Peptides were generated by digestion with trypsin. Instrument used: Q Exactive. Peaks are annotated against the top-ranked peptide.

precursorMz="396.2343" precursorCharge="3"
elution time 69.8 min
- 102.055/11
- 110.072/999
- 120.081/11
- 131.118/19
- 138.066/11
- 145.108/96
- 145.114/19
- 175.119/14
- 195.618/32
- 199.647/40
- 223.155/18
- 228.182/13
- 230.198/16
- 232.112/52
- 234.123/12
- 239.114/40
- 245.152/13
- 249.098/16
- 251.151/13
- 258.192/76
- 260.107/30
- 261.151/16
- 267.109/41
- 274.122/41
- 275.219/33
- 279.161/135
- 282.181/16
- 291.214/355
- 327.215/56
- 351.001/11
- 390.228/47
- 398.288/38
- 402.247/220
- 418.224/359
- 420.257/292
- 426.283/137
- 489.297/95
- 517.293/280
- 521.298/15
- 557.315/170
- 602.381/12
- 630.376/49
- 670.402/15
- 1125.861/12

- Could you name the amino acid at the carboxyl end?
  Lysine [K].

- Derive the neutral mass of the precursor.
  Evaluating 3 × (m/z − 1.00728) gives 1185.681 Da.

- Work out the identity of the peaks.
  y1 +K(+144.10) 291.214; y2 +E 420.257; y3 +H 557.315; y3^2 279.161; y4 +L 670.402; b1 +(+144.10)-L 258.192; b2 +C(+57.02) 418.224; b3 +V 517.293; b4 +L 630.376; y2-H2O 402.247; a1 230.198; a3 489.297; a4 602.381; p-H2O^3 390.228; internal LH-CO 223.155; internal C(+57.02)V-CO 232.112; internal HE-CO 239.114; internal HE-H2O 249.098; internal LH 251.151; internal C(+57.02)V 260.107; internal HE 267.109; immonium E 102.055; immonium H 110.072; tag ion 145.108

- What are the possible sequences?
  1) (+144.10)-LC(+57.02)VLHEK(+144.10) (prob. 99%)

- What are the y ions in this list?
  y1, y2, y3 and y4.

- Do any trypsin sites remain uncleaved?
  The peptide contains none.

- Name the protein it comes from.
  Albumin (ALB, P02769, Bos taurus), residues 483 to 489 (not unique: other genes encoding it, 1).